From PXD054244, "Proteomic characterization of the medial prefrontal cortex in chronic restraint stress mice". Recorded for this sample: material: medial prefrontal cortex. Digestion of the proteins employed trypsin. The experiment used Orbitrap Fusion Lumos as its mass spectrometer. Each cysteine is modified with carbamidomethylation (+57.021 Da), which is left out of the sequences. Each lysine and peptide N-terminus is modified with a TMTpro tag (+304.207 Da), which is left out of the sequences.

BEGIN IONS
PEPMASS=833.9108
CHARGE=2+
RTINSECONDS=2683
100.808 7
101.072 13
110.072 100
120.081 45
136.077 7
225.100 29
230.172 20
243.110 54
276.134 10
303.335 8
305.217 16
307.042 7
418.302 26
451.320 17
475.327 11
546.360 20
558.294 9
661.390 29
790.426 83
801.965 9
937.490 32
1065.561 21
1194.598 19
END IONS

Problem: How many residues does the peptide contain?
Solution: It has 12 residues.

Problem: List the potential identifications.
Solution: IGADEFQEMVHS, 99%

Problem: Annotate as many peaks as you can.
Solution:
m/z 101.072: imm Q
m/z 110.072: imm H
m/z 120.081: imm F
m/z 225.100: y2-H2O
m/z 243.110: y2
m/z 276.134: internal FQ
m/z 305.217: intact tag
m/z 418.302: b1
m/z 475.327: b2
m/z 546.360: b3
m/z 661.390: b4
m/z 790.426: b5
m/z 937.490: b6
m/z 1065.561: b7
m/z 1194.598: b8

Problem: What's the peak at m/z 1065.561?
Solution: Ion b7 is the peak at m/z 1065.561: the first 7 residues (IGADEFQ), charge 1+.

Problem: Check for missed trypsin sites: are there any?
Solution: Zero.

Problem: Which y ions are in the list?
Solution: y2.

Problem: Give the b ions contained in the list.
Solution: b1, b2, b3, b4, b5, b6, b7 and b8.